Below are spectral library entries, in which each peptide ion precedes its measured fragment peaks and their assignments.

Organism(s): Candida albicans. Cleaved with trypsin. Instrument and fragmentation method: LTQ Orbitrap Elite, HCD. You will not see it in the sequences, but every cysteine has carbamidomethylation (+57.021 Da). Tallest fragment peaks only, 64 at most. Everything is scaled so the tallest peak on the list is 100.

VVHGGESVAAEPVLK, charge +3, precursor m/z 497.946
101.072	12	?
102.056	25	immonium E
110.072	100	immonium H
115.087	26	?
120.082	49	?
129.103	52	y1-H2O
130.087	36	y1-NH3
136.076	50	?
143.082	22	?
147.114	59	y1
159.114	11	?
169.134	28	?
173.129	19	?
175.120	33	?
185.166	57	?
187.073	11	?
187.109	42	?
187.145	13	?
195.090	13	?
197.130	40	?
201.124	54	?
204.136	15	?
209.141	41	?
213.161	34	?
225.100	15	?
229.119	12	?
232.142	19	?
237.136	26	?
244.166	14	?
253.094	75	?
255.147	16	?
260.198	49	y2
284.198	17	?
310.214	16	int. PVL
336.205	28	b3
367.200	16	?
439.175	16	?
450.176	17	?
456.321	79	y4
468.187	14	?
480.285	12	?
499.745	17	?
500.275	13	?
531.293	15	?
555.304	14	?
561.285	68	b6-H2O
567.353	15	y5-H2O
579.286	19	b6
585.366	15	y5
592.273	11	?
617.342	31	?
648.314	50	b7-H2O
656.404	37	y6
666.325	57	b7
668.352	11	?
716.408	24	?
727.440	55	y7
747.369	46	?
757.462	31	?
765.404	17	?
770.383	16	?
781.389	17	?
787.446	87	?
824.396	12	?
Estimated confidence: 99%

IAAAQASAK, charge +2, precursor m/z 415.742
101.072	29	immonium Q
102.056	9	?
110.072	100	?
115.088	15	?
116.071	7	?
129.067	11	?
129.103	65	y1-H2O
130.087	12	y1-NH3
143.082	16	?
147.114	29	y1
151.085	7	?
155.093	6	?
157.134	93	a2
158.093	17	?
159.077	6	?
166.062	32	?
175.120	78	?
178.135	6	?
185.130	55	b2
200.104	14	?
204.135	11	?
216.081	6	?
218.151	8	y2
223.157	12	?
226.120	6	?
234.125	14	?
243.114	19	?
251.152	22	?
256.167	6	b3
257.162	6	?
271.141	17	int. AAQ
274.188	5	?
275.172	9	?
283.142	6	?
287.101	9	?
287.137	10	int. QAS
298.098	6	?
305.184	28	y3
340.161	6	?
342.179	13	int. AAAQ
344.977	7	?
359.643	74	?
376.222	25	y4
400.231	7	?
411.196	5	?
421.189	14	?
429.210	6	?
482.233	6	?
486.270	6	y5-H2O
487.256	8	y5-NH3
500.247	6	?
504.281	14	y5
514.302	18	?
564.194	5	?
575.319	32	y6
581.220	92	?
600.279	8	?
646.355	78	y7
682.308	14	?
700.349	10	?
717.393	68	y8
718.277	10	?
806.474	9	?
810.398	34	?
Estimated confidence: 99%

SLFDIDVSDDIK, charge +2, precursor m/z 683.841
101.072	6	?
110.072	11	?
115.087	6	?
120.082	70	immonium F
127.087	16	?
129.103	13	y1-H2O
130.087	8	y1-NH3
136.076	27	?
147.114	14	y1
155.082	17	?
157.098	8	?
167.082	14	?
171.113	6	?
173.129	39	a2
175.120	26	?
177.103	35	?
183.150	9	?
185.093	17	?
197.130	6	?
201.125	22	b2
205.098	14	?
211.145	6	?
224.104	21	?
242.115	17	?
243.111	9	?
245.167	6	?
251.104	11	?
260.198	9	y2
262.120	9	?
263.102	5	?
266.152	13	?
270.183	11	?
279.099	6	?
284.162	13	?
295.178	13	?
313.188	11	?
318.095	8	?
321.157	10	?
323.173	16	?
338.184	12	?
341.185	7	?
369.253	7	?
426.274	6	?
428.195	8	?
437.257	13	?
475.749	6	?
499.269	7	?
527.264	8	?
532.293	6	?
536.322	18	?
577.292	7	y5
649.407	13	?
673.889	6	?
706.428	100	?
775.434	6	?
791.378	8	y7
819.513	96	?
904.464	5	y8
918.583	21	?
1005.617	19	?
1011.626	12	?
1102.668	9	?
1103.663	10	?
1159.690	13	?
Estimated confidence: 99%